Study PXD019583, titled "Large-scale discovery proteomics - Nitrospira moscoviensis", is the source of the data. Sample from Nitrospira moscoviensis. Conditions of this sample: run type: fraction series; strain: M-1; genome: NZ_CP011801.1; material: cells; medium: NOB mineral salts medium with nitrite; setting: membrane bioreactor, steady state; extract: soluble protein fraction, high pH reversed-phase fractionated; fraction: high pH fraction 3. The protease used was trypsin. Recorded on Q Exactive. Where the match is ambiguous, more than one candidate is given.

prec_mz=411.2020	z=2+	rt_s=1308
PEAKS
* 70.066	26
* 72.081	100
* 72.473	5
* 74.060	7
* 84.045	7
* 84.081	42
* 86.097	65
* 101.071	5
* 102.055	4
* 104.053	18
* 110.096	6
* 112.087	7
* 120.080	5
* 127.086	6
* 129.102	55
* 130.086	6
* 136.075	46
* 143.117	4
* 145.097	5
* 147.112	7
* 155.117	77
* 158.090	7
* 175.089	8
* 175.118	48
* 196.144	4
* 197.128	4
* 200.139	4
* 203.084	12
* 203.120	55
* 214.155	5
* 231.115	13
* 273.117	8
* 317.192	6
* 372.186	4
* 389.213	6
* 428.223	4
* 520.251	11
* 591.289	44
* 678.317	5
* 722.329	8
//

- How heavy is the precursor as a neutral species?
  820.389 Da, which is the difference m/z − 1.00728 multiplied by 2.

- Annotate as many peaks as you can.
  175.118	y1 +R
389.213	y3 +VD
520.251	y4 +M
591.289	y5 +A
722.329	y6 +M
231.115	b2 +VM
158.090	y1-NH3
273.117	y2-NH3
372.186	y3-NH3
203.120	a2
175.089	internal MA-CO
203.084	internal MA
72.081	immonium V
104.053	immonium M
112.087	immonium R-NH3

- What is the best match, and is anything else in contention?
  VMAMVDR - 99%

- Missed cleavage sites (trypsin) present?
  Zero.

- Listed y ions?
  y1, y3, y4, y5 and y6.

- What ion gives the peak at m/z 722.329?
  At m/z 722.329: y6, corresponding to the last 6 residues (MAMVDR), charge 1+.

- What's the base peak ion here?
  The peak at m/z 72.081 is the ion immonium V, which here means the immonium ion of valine.